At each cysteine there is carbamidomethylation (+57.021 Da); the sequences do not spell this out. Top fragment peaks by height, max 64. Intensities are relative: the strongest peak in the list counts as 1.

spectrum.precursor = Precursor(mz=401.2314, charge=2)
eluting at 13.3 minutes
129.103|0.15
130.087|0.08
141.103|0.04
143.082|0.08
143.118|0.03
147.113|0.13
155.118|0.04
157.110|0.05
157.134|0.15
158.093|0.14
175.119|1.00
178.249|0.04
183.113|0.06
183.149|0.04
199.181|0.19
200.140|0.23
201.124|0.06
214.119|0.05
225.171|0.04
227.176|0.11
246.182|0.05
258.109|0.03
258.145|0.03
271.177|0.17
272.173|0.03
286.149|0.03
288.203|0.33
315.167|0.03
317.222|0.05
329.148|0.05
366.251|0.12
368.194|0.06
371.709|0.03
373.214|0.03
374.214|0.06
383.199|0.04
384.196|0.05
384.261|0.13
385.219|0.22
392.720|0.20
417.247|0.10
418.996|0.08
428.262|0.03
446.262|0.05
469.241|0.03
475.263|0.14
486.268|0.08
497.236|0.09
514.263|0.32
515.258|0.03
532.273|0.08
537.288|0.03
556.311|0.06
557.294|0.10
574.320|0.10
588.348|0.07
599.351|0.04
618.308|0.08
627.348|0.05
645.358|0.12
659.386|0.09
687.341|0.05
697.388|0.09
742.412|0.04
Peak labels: {"175.119": "y1 +R", "374.214": "y4 +AAG", "475.263": "y5 +T", "588.348": "y6 +L", "659.386": "y7 +A", "143.082": "b2 +AA", "214.119": "b3 +A", "627.348": "b8", "157.110": "y1-H2O", "158.093": "y1-NH3", "286.149": "y3-NH3", "599.351": "a8", "392.720": "precursor-NH3^2+"}
Rank 1: AAALTAAGR
Confidence in the match: confident, 98%
Mods: none | Chemical formula: C33H60N12O11 | Calculated mass: 800.4505 Da | Precursor mass error: -2.7 ppm | Bonds covered: 5 of 8 | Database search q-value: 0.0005 | Protein's organism: Moorella thermoacetica | Measured neutral mass: 800.448 Da | Order not fixed by the main ion series: A6-G8

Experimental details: The biological source of the sample is Moorella thermoacetica ATCC 39073. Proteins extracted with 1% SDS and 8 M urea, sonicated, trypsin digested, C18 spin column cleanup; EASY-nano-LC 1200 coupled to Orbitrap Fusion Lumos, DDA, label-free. Sample details: strain: ATCC 39073. The proteins had been digested by trypsin. Run on Orbitrap Fusion Lumos, fragmented with HCD.